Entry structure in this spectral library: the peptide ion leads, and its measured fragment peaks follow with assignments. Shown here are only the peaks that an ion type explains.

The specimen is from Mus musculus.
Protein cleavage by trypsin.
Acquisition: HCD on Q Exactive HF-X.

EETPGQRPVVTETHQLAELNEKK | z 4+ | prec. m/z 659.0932
231.097:18 [a2]  241.082:19 [b2-H2O]  259.091:19 [b2]  275.208:14 [y2]  342.129:18 [b3-H2O]
569.311:41 [y20^4]  569.561:53 [y20^4 M+1]  605.326:9 [y10^2]  655.850:15 [y11^2]  720.369:8 [y12^2]
726.394:31 [y19^3]  758.745:100 [y20^3]  770.902:12 [y13^2]  792.426:26 [y21^3]  820.438:10 [y14^2]
831.453:28 [y7]  944.543:29 [y8]  1072.600:15 [y9]
Confidence in the match: almost certain, 99%

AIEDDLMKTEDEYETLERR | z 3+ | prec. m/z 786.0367
175.119:37 [y1]  185.128:31 [b2]  548.277:14 [y8^2]  720.827:33 [y11^2]  724.660:30 [y17^3]
762.361:17 [y18^3]  803.432:14 [y6]  850.403:54 [y13^2]  906.941:39 [y14^2]  964.456:37 [y15^2]
1021.970:54 [y16^2]  1077.479:35 [y17-H2O^2]  1086.492:100 [y17^2]
Confidence in the match: almost certain, 99%

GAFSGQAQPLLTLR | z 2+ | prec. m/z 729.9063
101.071:7 [a2]  120.081:100 [immonium F]  129.066:7 [b2]  175.119:7 [y1]  273.120:7 [int SGQ]
363.164:7 [b4]  389.250:12 [y3]  402.179:6 [b5-H2O]  502.336:6 [y4]  619.279:7 [b7]
712.472:66 [y6]  840.538:26 [y7]  911.573:35 [y8]  1039.625:7 [y9]  1096.647:21 [y10]
1183.671:13 [y11]
Confidence in the match: almost certain, 99%

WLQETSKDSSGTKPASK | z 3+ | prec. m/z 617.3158
129.102:100 [y1-H2O]  130.086:12 [y1-NH3]  147.113:18 [y1]  159.092:44 [immonium W]  272.176:66 [a2]
300.171:17 [b2]  402.235:39 [y4]  431.735:7 [y9^2]  553.292:7 [y11^2]  555.286:7 [y16^3]
596.806:8 [y12^2]  611.641:27 [precursor-NH3^3]  647.338:15 [y13^2]  688.404:12 [y7]  702.850:14 [y14-H2O^2]
711.856:23 [y14^2]  766.881:27 [y15-H2O^2]  767.376:49 [y15-NH3^2]  775.424:10 [y8]  775.888:37 [y15^2]
776.387:40 [y15^2 M+1]  823.911:8 [y16-NH3^2]  832.428:28 [y16^2]  862.459:15 [y9]  977.490:14 [y10]
Confidence in the match: almost certain, 99%